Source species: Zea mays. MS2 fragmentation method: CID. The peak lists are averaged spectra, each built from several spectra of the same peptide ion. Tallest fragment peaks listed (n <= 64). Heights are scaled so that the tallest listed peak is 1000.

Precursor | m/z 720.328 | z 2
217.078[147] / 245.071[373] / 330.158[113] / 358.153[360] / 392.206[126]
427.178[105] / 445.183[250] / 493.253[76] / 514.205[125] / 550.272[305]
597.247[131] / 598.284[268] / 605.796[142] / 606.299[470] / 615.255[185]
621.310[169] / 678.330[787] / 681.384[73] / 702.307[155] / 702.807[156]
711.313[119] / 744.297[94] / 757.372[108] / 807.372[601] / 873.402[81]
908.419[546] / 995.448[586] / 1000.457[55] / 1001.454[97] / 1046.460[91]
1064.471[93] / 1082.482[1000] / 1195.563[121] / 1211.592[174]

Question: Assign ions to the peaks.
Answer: 392.206 = y4+, 493.253 = y5+ +T, 550.272 = y6+ +G, 621.310 = y7+ +A, 678.330 = y8+ +G, 807.372 = y9+ +E, 908.419 = y10+ +T, 995.448 = y11+ +S, 1082.482 = y12+ +S, 1195.563 = y13+ +I, 598.284 = y13++, 245.071 = b2+ +DE, 358.153 = b3+ +I, 445.183 = b4+ +S, 1064.471 = y12-H2O+, 427.178 = b4-H2O+, 514.205 = b5-H2O+, 615.255 = b6-H2O+, 744.297 = b7-H2O+, 217.078 = a2+, 330.158 = a3+, 711.313 = parent-H2O++

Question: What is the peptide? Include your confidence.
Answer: DEISSTEGAGTASSK, probability 99%

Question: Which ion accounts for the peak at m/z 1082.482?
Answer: The ion y12+ gives the peak at m/z 1082.482; it corresponds to the last 12 residues (SSTEGAGTASSK), charge 1+.

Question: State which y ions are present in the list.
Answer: y4, y5, y6, y7, y8, y9, y10, y11, y12 and y13.

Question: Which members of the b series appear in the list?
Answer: b2, b3 and b4.

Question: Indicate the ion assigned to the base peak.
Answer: m/z 1082.482, ion y12+, the last 12 residues (SSTEGAGTASSK), charge 1+.